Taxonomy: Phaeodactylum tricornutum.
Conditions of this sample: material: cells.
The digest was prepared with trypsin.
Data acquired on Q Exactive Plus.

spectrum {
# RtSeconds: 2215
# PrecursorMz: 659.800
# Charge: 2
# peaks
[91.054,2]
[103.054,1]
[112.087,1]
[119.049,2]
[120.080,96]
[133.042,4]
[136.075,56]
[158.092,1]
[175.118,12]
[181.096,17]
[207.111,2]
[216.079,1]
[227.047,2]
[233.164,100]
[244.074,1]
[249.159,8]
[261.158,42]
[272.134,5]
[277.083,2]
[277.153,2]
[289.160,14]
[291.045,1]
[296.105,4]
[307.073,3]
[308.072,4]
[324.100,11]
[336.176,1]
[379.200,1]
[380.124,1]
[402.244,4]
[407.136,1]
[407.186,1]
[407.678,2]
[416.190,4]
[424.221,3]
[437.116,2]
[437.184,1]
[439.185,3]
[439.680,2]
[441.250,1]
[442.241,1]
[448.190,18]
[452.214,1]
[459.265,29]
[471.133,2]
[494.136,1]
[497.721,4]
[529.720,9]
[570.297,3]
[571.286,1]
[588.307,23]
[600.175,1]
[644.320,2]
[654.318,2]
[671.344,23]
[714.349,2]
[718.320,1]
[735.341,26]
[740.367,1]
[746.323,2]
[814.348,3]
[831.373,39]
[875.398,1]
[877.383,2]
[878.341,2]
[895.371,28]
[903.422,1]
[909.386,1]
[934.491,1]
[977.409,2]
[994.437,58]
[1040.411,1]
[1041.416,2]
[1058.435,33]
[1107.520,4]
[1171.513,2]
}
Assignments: 233.164 a2 | 120.080 immonium F | 994.437 y8-CH4SO | 136.075 immonium Y | 261.158 b2 | 831.373 y7-CH4SO | 1058.435 y8 | 459.265 y4 | 895.371 y7 | 735.341 y6 | 671.344 y6-CH4SO | 588.307 y5 | 448.190 y7 2+ | 289.160 y2 | 175.118 y1 | 324.100 internal YC(cam) | 529.720 y8 2+ | 249.159 internal LY-CO | 272.134 y2-NH3 | 133.042 immonium C(cam) | 497.721 y8-CH4SO 2+ | 416.190 y7-CH4SO 2+ | 308.072 internal C(cam)M(ox) | 1107.520 y9-CH4SO | 296.105 internal YC(cam)-CO | 402.244 y3 | 439.185 y7-H2O 2+ | 424.221 b3 | 570.297 y5-H2O | 439.680 y7-NH3 2+ | 878.341 y7-NH3 | 277.153 internal LY | 437.116 internal C(cam)M(ox)E | 471.133 internal YC(cam)M(ox) | 1171.513 y9 | 277.083 internal M(ox)E | 1041.416 y8-NH3 | 571.286 y5-NH3 | 442.241 y4-NH3 | 112.087 immonium R-NH3 | 158.092 y1-NH3 | 718.320 y6-NH3 | 494.136 internal C(cam)M(ox)EG | 437.184 internal LYC(cam) | 600.175 internal YC(cam)M(ox)E
Sequence: FLYC(cam)M(ox)EGINR, probability 99%
Molecular formula: C57H87N15O17S2 | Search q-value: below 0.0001 | Organism: Phaeodactylum tricornutum | Precursor neutral mass: 1317.585 Da | Residues the ladder does not order: none